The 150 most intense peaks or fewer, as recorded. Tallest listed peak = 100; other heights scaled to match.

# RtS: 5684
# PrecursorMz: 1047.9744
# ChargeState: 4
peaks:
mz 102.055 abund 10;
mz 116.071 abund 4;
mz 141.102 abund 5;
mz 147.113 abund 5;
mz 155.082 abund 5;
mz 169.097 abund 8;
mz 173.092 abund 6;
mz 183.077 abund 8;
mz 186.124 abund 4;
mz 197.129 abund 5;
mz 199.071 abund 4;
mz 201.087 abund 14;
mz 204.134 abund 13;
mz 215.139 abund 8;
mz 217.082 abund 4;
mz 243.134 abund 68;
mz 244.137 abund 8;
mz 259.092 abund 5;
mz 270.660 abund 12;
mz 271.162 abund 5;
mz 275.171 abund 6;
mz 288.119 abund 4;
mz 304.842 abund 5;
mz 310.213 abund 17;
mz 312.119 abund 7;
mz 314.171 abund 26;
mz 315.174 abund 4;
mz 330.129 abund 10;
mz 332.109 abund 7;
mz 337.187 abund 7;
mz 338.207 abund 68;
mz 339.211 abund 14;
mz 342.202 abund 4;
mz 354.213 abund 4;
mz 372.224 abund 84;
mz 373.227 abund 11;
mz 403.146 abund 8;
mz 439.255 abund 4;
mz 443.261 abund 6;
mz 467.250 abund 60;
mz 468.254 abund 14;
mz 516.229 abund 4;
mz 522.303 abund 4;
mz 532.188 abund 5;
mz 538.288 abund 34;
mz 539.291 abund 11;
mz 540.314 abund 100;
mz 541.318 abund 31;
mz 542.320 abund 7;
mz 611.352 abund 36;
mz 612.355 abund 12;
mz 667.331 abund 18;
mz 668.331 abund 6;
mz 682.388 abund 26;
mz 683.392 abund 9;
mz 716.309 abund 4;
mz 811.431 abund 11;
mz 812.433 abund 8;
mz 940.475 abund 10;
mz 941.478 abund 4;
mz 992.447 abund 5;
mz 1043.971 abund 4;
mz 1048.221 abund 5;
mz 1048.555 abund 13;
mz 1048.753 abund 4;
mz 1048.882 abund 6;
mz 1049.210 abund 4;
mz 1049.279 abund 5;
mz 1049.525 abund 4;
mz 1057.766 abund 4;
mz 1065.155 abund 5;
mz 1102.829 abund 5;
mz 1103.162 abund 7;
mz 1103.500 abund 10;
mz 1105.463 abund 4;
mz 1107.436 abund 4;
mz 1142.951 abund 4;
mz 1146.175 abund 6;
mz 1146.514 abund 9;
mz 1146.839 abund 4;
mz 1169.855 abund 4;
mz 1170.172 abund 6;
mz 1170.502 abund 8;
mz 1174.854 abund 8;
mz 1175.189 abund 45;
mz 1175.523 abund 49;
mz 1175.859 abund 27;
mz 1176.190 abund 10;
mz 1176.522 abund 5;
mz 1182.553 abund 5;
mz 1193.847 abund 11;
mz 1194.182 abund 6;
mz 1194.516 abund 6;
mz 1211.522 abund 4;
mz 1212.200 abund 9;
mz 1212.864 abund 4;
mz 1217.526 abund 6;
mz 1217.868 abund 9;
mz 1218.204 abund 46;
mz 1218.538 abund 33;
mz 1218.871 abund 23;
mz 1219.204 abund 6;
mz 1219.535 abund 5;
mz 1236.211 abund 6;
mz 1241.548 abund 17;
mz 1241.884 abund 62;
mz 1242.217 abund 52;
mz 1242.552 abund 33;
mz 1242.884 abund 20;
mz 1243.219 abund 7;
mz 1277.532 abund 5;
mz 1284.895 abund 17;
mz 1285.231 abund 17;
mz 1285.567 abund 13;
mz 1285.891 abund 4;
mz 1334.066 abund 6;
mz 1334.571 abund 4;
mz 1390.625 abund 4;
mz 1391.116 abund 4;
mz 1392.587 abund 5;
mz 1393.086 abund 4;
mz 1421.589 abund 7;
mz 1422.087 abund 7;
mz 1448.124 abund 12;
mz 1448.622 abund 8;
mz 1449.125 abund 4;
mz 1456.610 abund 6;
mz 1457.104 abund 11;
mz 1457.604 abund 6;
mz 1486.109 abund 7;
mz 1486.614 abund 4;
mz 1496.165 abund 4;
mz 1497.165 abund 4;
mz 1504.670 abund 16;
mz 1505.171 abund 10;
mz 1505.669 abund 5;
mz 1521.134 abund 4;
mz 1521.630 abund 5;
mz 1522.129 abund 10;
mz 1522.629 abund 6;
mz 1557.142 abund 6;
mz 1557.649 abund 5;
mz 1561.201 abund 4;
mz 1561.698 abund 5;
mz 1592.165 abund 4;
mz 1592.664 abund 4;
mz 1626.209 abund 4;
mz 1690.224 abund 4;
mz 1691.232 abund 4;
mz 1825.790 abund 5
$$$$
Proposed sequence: (-17.03)-QLLEAESEDAIIDIINQHDKDDDEEEEEEEAAPAPAGK (90%)
Formula: C175H270N44O75; Calculated mass: 4187.8666 Da; Intensity explained: 60%; Bonds covered: 17 of 37; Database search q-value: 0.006; Protein match: PTS system fructose-specific EIIABC component (fruA, P71012); Position in protein: 132-169; Taxon: Bacillus subtilis
Fragment ions:
- 540.314: y6
- 372.224: y4
- 243.134: internal-LE
- 338.207: b3
- 1241.884: y34+++ isotope
- 467.250: b4
- 1242.217: y34+++ 2nd isotope
- 611.352: y7
- 538.288: b5
- 1242.552: y34+++ 3rd isotope
- 541.318: y6 isotope
- 682.388: y8
- 314.171: internal-LEA
- 667.331: b6
- 1241.548: y34+++
- 310.213: a3
- 201.087: internal-EA
- 339.211: b3 isotope
- 468.254: b4 isotope
- 204.134: y2
- 612.355: y7 isotope
- 270.660: y6++
- 811.431: y9
- 373.227: y4 isotope
- 539.291: b5 isotope
- 102.055: imm E
- 330.129: internal-EAE
- 940.475: y10
- 1103.500: y30+++ 2nd isotope
- 683.392: y8 isotope
- 215.139: internal-LE-CO
- 812.433: y9 isotope
- 244.137: internal-LE isotope
- 183.077: internal-EA-H2O
- 169.097: internal-AP
- 1174.854: y32+++
- 403.146: internal-SEDA
- 312.119: internal-EAE-H2O
- 542.320: y6 2nd isotope
- 332.109: internal-SED
- 1103.162: y30+++ isotope
- 337.187: internal-APAP
- 173.092: internal-EA-CO
- 668.331: b6 isotope
- 443.261: y5
- 275.171: y3
- 259.092: internal-EE
- 271.162: y6++ isotope
- 1102.829: y30+++
- 1182.553: b11
- 197.129: a2
- 147.113: y1
- 141.102: internal-AP-CO
- 186.124: y2-H2O
- 217.082: internal-ES
- 941.478: y10 isotope
- 199.071: internal-ES-H2O
- 315.174: internal-LEA isotope
- 1496.165: b26++
- 342.202: internal-IID
- 439.255: a4
- 354.213: y4-H2O
- 288.119: internal-AES

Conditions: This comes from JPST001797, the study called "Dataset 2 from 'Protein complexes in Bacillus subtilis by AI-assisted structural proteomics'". The sample is from Bacillus subtilis subsp. subtilis str. 168. Recorded for this sample: strain: 168; material: cell debris (insoluble fraction); treatment: in-cell crosslinking with DSSO; fraction: SCX 4. The protease used was trypsin. The mass spectrometer was Q Exactive HF.